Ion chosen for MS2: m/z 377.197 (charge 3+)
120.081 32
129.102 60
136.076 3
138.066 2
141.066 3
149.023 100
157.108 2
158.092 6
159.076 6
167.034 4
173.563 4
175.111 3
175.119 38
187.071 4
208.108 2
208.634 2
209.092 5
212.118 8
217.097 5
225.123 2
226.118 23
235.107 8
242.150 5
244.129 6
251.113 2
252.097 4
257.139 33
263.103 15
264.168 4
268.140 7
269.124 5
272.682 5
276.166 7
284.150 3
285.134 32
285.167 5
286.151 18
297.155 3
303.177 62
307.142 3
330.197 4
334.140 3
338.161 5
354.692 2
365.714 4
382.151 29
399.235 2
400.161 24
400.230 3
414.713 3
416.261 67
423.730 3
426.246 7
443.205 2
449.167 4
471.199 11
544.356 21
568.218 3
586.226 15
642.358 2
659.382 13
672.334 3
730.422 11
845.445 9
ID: HFDADKIQR (confidence 99%)
Chemical formula: C49H76N16O15 | Calculated monoisotopic mass: 1128.5676 Da | Share of listed intensity explained: 65% | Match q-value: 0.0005 | Neutral mass: 1128.569 Da | Order not fixed by the main ion series: H1-F2
Explained peaks:
416.261: y3
303.177: y2
175.119: y1
257.139: a2
120.081: imm(F)
285.134: b2
382.151: b3-H2O
400.161: b3
544.356: y4
286.151: y2-NH3
586.226: b5
263.103: internal-FD
659.382: y5
471.199: b4
730.422: y6
845.445: y7
235.107: internal-FD-CO
159.076: internal-DA-CO
158.092: y1-NH3
244.129: internal-DK
285.167: y2-H2O
272.682: y4++
242.150: internal-IQ
187.071: internal-DA
365.714: y6++
264.168: y4-NH3++
449.167: internal-FDAD
330.197: y5++
568.218: b5-H2O
414.713: y7-NH3++
334.140: internal-FDA
399.235: y3-NH3
642.358: y5-NH3
443.205: a4
208.634: y3++
157.108: y1-H2O

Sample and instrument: Proteolysis was carried out with trypsin. Mass spectrometer: Orbitrap Fusion.